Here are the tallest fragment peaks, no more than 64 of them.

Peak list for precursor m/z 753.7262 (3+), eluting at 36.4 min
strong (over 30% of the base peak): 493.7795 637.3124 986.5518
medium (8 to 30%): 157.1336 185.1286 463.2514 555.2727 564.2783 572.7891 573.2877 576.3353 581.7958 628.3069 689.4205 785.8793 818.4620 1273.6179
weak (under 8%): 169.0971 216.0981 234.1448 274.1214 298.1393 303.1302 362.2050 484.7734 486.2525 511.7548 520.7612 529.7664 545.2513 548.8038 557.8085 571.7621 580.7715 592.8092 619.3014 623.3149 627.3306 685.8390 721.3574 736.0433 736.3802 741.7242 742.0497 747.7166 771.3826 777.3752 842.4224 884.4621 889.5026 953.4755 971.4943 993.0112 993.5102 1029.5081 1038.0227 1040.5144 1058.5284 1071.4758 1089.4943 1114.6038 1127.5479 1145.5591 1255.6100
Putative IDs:
* AISAFHGSLSSSQPAEIITQSK (99%)
Elemental formula: C98H159N27O34
Measured neutral mass: 2258.157 Da
Order not shown by the fragments: A1-I2, S3-H6, G7-S8, S21-K22
Explained peaks: 986.55 (y9); 493.78 (y9++); 637.31 (b13++); 1273.62 (b13); 628.31 (b13-H2O++); 576.34 (y5); 818.46 (y7); 463.25 (y4); 689.42 (y6); 157.13 (a2); 564.28 (b12-H2O++); 185.13 (b2); 785.88 (b16++); 573.29 (b12++); 736.38 (y14-NH3++); 971.49 (b10); 747.72 (prec-H2O+++); 889.50 (y8); 884.46 (b9); 1038.02 (y20++); 842.42 (b17++); 298.14 (int(PAE)); 1145.56 (b12); 520.76 (b11-H2O++); 1255.61 (b13-H2O); 216.10 (int(SQ)); 1058.53 (b11); 557.81 (y10++); 721.36 (b15++); 685.84 (b14++); 234.14 (y2); 1127.55 (b12-H2O); 548.80 (y10-H2O++); 362.21 (y3); 529.77 (b11++); 592.81 (y11-NH3++); 1114.60 (y10); 1040.51 (b11-H2O); 303.13 (int(SSQ)); 486.25 (b10++); 1029.51 (y20-NH3++); 953.48 (b10-H2O); 169.10 (int(PA)); 627.33 (b6); 771.38 (b8); 484.77 (y9-H2O++)

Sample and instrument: Sample conditions: run type: standard. The peptide ions were fragmented by HCD. Source: synthetic peptides.